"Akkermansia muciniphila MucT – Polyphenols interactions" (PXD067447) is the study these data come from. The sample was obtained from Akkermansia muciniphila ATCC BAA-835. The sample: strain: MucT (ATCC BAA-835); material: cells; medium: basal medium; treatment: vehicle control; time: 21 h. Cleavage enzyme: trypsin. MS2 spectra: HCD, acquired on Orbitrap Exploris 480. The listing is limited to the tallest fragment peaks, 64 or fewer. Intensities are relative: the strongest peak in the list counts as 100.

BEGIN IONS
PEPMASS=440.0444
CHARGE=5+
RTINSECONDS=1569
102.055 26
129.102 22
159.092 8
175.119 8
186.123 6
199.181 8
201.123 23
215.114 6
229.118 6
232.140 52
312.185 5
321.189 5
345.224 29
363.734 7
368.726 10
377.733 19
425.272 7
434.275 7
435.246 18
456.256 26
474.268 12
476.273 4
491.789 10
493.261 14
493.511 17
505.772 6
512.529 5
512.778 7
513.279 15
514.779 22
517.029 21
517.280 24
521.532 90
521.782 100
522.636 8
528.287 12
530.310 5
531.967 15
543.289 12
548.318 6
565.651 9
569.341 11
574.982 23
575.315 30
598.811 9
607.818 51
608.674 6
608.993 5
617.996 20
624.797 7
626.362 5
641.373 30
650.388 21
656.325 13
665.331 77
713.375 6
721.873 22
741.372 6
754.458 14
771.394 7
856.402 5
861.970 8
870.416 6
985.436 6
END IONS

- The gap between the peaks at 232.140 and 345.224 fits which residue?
  The spacing of 113.084 matches leucine or isoleucine (L/I), whose residue mass is 113.084.

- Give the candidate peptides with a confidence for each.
  LLRADGKIDWTRPAEEIGR
Estimated confidence: 0.99

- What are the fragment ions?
  * 102.055 = immonium E
* 159.092 = immonium W
* 175.119 = y1
* 186.123 = internal GK
* 199.181 = a2
* 201.123 = internal ID-28
* 215.114 = y2-17
* 229.118 = internal ID
* 232.140 = y2
* 345.224 = y3
* 368.726 = b7-18^2+
* 377.733 = b7^2+
* 425.272 = b8-18^2+
* 434.275 = b8^2+
* 456.256 = y4-18
* 474.268 = y4
* 491.789 = b9^2+
* 505.772 = y9-18^2+
* 514.779 = y9^2+
* 531.967 = b14^3+
* 543.289 = y14^3+
* 569.341 = b5
* 574.982 = b15^3+
* 575.315 = b15^3+ 13C
* 598.811 = y10-18^2+
* 607.818 = y10^2+
* 617.996 = b16^3+
* 626.362 = b6
* 665.331 = y11^2+
* 721.873 = y12^2+
* 754.458 = b7
* 771.394 = y7
* 861.970 = b15^2+

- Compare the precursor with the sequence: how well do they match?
  The error is +2.1 ppm, given a calculated m/z of 440.0435.

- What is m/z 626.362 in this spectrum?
  At m/z 626.362 the ion is b6, which denotes the first 6 residues (LLRADG), charge 1+.